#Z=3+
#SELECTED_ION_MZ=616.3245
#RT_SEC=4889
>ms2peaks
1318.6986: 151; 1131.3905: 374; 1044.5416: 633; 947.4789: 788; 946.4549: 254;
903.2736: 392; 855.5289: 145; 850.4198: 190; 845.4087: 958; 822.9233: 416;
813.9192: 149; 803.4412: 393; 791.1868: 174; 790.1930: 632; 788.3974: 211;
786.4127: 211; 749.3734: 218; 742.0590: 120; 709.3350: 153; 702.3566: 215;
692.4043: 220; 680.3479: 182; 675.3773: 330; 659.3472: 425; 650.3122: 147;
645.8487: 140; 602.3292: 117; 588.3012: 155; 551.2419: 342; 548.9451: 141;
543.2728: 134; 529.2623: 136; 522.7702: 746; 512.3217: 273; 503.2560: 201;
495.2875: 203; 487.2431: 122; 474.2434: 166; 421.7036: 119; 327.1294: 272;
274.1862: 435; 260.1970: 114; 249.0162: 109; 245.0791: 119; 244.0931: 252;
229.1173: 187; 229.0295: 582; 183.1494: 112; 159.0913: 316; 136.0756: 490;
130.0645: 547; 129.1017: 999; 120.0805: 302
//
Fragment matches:
136.08: imm(Y)
495.29: b5-NH3
512.32: b5
551.24: y6
650.31: y7
675.38: b6
749.37: y8
786.41: b7-NH3
803.44: b7
813.92: b16-H2O^2
822.92: b16^2
850.42: y9
947.48: y10
1044.54: y11
Shortlist:
* KVGINYQPPTVVPGGDLA + a sodium ion in place of a proton (+21.982 Da) (site open) (high, 90%)
Observed mass: 1845.952 Da

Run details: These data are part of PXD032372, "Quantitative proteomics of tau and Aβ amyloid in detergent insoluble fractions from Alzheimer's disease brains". The sample originates from Homo sapiens. Conditions of this sample: material: frontal cortex; clinical group: Alzheimer's disease. The digest was prepared with Lys-N. Spectra were recorded on Orbitrap Eclipse using HCD fragmentation.